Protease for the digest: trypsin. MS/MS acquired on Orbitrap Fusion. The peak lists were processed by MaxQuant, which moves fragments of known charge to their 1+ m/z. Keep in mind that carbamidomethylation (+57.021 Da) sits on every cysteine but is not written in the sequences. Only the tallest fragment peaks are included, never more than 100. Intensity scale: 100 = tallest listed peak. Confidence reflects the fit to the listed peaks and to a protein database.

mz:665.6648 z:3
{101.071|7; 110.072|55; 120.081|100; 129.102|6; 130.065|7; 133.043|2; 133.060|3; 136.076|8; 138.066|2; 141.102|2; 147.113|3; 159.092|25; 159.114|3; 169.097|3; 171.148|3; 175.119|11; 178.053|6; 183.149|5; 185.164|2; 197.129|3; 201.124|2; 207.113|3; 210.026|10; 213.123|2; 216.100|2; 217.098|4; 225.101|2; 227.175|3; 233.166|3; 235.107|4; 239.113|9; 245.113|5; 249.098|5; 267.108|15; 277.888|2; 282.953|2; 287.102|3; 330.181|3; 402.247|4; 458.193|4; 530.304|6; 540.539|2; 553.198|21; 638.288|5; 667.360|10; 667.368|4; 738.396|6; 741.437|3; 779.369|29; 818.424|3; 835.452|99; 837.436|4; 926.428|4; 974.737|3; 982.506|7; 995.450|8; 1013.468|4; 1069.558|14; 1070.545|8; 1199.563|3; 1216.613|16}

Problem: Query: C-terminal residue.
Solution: That is arginine (R).

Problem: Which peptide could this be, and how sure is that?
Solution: HEGNDIIFSFPAHQLNR (confidence 0.99)

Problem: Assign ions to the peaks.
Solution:
ion	m/z
imm(Q)	101.07
imm(H)	110.07
imm(F)	120.08
PA-CO internal	141.10
PA internal	169.10
y1	175.12
FS-CO internal	207.11
FS-H2O internal	217.10
II internal	227.18
FS internal	235.11
a2	239.11
b2-H2O	249.10
b2	267.11
y3	402.25
y4	530.30
b5	553.20
y5	667.36
y6	738.40
b7	779.37
y7-NH3	818.42
y7	835.45
b8	926.43
y8	982.51
b9-H2O	995.45
b9	1013.47
y9	1069.56
y10	1216.61

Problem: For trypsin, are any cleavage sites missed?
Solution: No missed sites.

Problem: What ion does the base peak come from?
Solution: m/z 120.081 corresponds to imm(F), i.e. the immonium ion of phenylalanine.

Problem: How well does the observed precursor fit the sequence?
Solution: Against the calculated m/z of 665.6659, the error is -1.6 ppm.